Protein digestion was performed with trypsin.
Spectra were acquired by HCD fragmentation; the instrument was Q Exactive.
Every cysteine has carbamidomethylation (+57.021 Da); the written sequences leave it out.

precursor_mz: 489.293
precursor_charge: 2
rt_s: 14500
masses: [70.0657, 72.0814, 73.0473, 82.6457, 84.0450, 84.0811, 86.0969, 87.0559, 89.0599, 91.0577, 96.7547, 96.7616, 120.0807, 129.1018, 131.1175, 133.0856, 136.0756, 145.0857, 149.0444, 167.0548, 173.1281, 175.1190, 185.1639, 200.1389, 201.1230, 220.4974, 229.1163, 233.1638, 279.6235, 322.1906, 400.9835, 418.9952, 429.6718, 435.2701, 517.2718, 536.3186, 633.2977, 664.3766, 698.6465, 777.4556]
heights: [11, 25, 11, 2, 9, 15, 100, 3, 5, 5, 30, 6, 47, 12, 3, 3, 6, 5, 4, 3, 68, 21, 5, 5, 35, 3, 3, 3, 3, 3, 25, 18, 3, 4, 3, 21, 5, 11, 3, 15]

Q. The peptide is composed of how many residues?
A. The peptide is 8 residues long.

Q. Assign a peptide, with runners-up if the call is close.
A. SILQTLFR
Confidence: 0.99

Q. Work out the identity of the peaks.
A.
84.0450,Q-NH3 immonium
86.0969,L/I immonium
120.0807,F immonium
173.1281,a2
175.1190,y1
201.1230,b2
322.1906,y2
435.2701,y3
536.3186,y4
664.3766,y5
777.4556,y6

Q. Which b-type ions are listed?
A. b2.

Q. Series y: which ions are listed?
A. y1, y2, y3, y4, y5 and y6.